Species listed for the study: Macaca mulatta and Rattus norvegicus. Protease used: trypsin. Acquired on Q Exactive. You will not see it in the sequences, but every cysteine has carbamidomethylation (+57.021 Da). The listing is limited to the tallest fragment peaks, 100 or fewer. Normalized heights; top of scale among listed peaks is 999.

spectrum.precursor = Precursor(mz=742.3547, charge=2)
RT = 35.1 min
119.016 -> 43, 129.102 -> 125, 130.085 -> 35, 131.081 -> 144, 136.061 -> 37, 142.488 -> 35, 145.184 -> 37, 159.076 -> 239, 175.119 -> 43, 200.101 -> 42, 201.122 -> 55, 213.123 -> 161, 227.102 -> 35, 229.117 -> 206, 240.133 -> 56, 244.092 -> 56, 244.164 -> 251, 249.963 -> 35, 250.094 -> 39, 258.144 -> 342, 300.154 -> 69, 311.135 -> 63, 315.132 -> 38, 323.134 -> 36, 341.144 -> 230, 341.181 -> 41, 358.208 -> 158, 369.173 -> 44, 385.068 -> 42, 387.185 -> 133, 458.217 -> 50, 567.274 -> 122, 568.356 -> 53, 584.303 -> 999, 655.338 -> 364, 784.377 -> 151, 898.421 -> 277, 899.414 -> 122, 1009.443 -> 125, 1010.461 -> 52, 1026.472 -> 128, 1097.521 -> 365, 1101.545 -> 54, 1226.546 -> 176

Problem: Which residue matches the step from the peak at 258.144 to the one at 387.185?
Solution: The residue matching the gap of 129.041 is glutamate (E), residue mass 129.043.

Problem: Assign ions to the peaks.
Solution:
* 584.303 = y5
* 1097.521 = y10
* 655.338 = y6
* 258.144 = b3
* 898.421 = y8
* 244.164 = y2
* 159.076 = b2
* 341.144 = internal PEN
* 229.117 = internal VE
* 1226.546 = y11
* 358.208 = y3
* 784.377 = y7
* 131.081 = a2
* 387.185 = b4
* 1026.472 = y9
* 1009.443 = y9-NH3
* 129.102 = y1-H2O
* 567.274 = y5-NH3
* 300.154 = internal AVE
* 244.092 = internal NE
* 240.133 = b3-H2O
* 201.122 = internal VE-CO
* 458.217 = b5
* 369.173 = b4-H2O
* 200.101 = internal AQ
* 341.181 = y3-NH3
* 323.134 = internal PEN-H2O
* 227.102 = internal PE
* 130.085 = y1-NH3

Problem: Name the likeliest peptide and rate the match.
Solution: SAVEAQNEAPENPK, 99%

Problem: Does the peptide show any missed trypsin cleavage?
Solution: The peptide contains none.

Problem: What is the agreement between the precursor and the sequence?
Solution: By calculation the m/z is 742.3548, which means an error of -0.1 ppm.

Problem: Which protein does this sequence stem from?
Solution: LRR binding FLII interacting protein 1 (LRRFIP1, A0A5F8A9S6, Macaca mulatta), residues 618 to 631; it is shared, with other genes numbering 1.

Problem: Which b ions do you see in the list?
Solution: b2, b3, b4 and b5.